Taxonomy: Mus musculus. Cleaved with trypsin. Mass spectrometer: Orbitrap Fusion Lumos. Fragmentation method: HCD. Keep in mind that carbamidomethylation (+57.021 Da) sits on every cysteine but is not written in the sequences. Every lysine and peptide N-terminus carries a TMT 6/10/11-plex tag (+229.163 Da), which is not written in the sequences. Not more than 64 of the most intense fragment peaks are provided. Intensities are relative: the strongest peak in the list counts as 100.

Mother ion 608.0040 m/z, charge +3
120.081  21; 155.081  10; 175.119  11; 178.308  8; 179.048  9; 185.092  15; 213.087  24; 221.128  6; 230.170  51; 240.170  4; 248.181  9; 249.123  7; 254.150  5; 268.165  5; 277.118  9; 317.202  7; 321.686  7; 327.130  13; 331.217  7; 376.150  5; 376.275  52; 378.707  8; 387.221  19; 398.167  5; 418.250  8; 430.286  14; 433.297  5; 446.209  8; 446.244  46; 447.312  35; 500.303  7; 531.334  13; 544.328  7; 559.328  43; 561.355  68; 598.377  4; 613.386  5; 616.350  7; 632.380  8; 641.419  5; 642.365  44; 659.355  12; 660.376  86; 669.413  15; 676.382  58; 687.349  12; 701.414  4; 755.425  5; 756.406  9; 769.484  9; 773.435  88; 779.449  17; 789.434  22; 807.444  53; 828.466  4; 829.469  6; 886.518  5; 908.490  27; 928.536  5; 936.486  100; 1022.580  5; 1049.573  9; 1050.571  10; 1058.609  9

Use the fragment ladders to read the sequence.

The precursor at m/z 608.0040, charge 3+, has a neutral mass of 1820.990 Da.

y ladder (C-terminus first), start = water + proton (19.018):
y1 376.275: +357.257 = K(+229.16)
y2 447.312: +71.037 = A
y3 561.355: +114.043 = N
y4 676.382: +115.027 = D
y5 773.435: +97.053 = P
y6 886.518: +113.083 = L/I
The whole peptide (MH+) lies 935.48 above the last y ion, matching a gap of unknown composition

Reading from the N-terminal end, the b series starts at a proton (1.007):
b1 317.202: +316.195 = S with the terminal +229.16
b2 446.244: +129.042 = E
b3 559.328: +113.084 = L/I
b4 660.376: +101.048 = T
b5 807.444: +147.068 = F
b6 936.486: +129.042 = E
b7 1049.573: +113.087 = L/I

Assigned peptide SEITFELPDNAK, theoretical mass 1820.993 Da. The steps do not tell L from I, so the letters chosen there are not shown by the ladders.

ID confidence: 0.99
Peak identities:
  376.275 y1
  447.312 y2
  561.355 y3
  676.382 y4
  773.435 y5
  387.221 y5(2+)
  886.518 y6
  317.202 b1
  446.244 b2
  559.328 b3
  660.376 b4
  807.444 b5
  936.486 b6
  1049.573 b7
  430.286 y2-17
  544.328 y3-17
  659.355 y4-17
  755.425 y5-18
  756.406 y5-17
  378.707 y5-17(2+)
  642.365 b4-18
  789.434 b5-18
  418.250 a2
  531.334 a3
  632.380 a4
  779.449 a5
  908.490 a6
  185.092 int. PD-28
  213.087 int. PD
  221.128 int. TF-28
  249.123 int. TF
  277.118 int. FE
  327.130 int. PDN
  398.167 int. PDNA
  120.081 Imm-F
  230.170 intact tag
  1050.571 b7 M+1